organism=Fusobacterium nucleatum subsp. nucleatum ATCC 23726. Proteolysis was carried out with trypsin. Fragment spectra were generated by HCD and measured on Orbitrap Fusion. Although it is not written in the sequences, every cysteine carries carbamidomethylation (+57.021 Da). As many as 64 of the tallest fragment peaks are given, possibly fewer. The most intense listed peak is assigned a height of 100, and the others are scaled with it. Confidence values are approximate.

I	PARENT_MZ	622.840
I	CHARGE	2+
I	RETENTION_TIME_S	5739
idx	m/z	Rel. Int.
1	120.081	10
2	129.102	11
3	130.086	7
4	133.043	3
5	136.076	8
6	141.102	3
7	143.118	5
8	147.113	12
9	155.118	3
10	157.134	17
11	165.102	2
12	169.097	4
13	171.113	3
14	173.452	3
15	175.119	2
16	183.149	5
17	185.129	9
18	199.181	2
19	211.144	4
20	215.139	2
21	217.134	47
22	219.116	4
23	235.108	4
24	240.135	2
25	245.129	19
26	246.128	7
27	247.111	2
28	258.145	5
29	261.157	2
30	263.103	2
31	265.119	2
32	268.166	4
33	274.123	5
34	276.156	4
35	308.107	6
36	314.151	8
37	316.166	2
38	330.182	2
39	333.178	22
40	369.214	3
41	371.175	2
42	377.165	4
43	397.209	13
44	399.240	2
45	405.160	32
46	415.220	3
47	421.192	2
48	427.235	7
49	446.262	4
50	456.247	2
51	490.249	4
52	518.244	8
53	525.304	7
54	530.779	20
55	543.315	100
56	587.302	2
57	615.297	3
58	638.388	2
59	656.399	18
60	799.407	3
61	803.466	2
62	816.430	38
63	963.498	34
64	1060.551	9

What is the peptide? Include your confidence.
IAPFCIPIGEK, probability 0.99

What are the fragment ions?
y1 147.11, y2 276.16, y3 333.18, y4 446.26, y5 543.32, y6 656.40, y7 816.43, y8 963.50, y9 1060.55, y9^2+ 530.78, b2 185.13, y1-18 129.10, y1-17 130.09, y2-18 258.15, y5-18 525.30, y6-18 638.39, a2 157.13, int. AP-28 141.10, int. IG-28 143.12, int. AP 169.10, int. IG 171.11, int. IP-28 183.15, int. IP 211.14, int. PF-28 217.13, int. PF 245.13, int. CI-28 246.13, int. PIG 268.17, int. CI 274.12, int. FC 308.11, int. APF 316.17, int. CIP 371.18, int. PIGE 397.21, int. PFC 405.16, int. FCI 421.19, int. PFCI 518.24, int. PFCIP 615.30, Imm-F 120.08, Imm-C(cam) 133.04

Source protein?
Elongation factor G (HMPREF3221_00099, A0A133PEA7), residues 160 to 170 (not unique: other genes encoding it, 1).

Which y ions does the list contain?
y1, y2, y3, y4, y5, y6, y7, y8 and y9.